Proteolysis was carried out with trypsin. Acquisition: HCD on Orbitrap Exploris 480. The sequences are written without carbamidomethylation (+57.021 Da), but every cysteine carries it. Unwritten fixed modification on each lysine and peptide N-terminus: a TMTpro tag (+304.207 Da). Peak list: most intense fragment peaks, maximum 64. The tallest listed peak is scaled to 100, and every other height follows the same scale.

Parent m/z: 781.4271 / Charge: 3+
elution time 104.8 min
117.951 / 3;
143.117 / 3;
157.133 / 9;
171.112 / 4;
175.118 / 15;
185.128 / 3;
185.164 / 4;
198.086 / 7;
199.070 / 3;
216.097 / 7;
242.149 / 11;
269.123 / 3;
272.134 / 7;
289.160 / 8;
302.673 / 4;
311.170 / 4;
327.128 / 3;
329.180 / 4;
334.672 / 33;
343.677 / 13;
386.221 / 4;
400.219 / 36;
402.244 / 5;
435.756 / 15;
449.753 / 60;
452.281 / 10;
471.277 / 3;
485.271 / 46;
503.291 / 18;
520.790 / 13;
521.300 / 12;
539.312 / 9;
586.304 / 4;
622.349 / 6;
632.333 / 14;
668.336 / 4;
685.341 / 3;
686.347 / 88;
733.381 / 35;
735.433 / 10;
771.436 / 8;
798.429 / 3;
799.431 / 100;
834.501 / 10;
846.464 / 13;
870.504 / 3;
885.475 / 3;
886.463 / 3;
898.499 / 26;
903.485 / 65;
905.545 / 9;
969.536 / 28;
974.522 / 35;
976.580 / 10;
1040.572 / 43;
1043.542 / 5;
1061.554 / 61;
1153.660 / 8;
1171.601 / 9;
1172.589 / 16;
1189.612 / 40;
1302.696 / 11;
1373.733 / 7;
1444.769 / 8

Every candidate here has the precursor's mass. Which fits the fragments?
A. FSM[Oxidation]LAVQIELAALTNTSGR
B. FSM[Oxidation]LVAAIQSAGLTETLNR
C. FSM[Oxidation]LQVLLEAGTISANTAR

Answer: B (FSM[Oxidation]LVAAIQSAGLTETLNR).

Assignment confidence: 99%
Marked peaks:
175.118 → y1 +R
289.160 → y2 +N
402.244 → y3 +L
503.291 → y4 +T
632.333 → y5 +E
733.381 → y6 +T
846.464 → y7 +L
903.485 → y8 +G
974.522 → y9 +A
1061.554 → y10 +S
1189.612 → y11 +Q
1302.696 → y12 +I
1373.733 → y13 +A
1444.769 → y14 +A
452.281 → b1 +F
539.312 → b2 +S
686.347 → b3 +M[Oxidation]
799.431 → b4 +L
898.499 → b5 +V
969.536 → b6 +A
1040.572 → b7 +A
1153.660 → b8 +I
272.134 → y2-NH3
885.475 → y8-H2O
886.463 → y8-NH3
1043.542 → y10-H2O
1171.601 → y11-H2O
1172.589 → y11-NH3
586.304 → y11-H2O^2
521.300 → b2-H2O
622.349 → b3-CH4SO
668.336 → b3-H2O
735.433 → b4-CH4SO
834.501 → b5-CH4SO
976.580 → b7-CH4SO
771.436 → a4
870.504 → a5
143.117 → int. VA-CO
157.133 → int. AI-CO
171.112 → int. VA
185.128 → int. AI
198.086 → int. QS-H2O
216.097 → int. QS
242.149 → int. IQ
311.170 → int. IQS-H2O
329.180 → int. IQS
400.219 → int. AIQS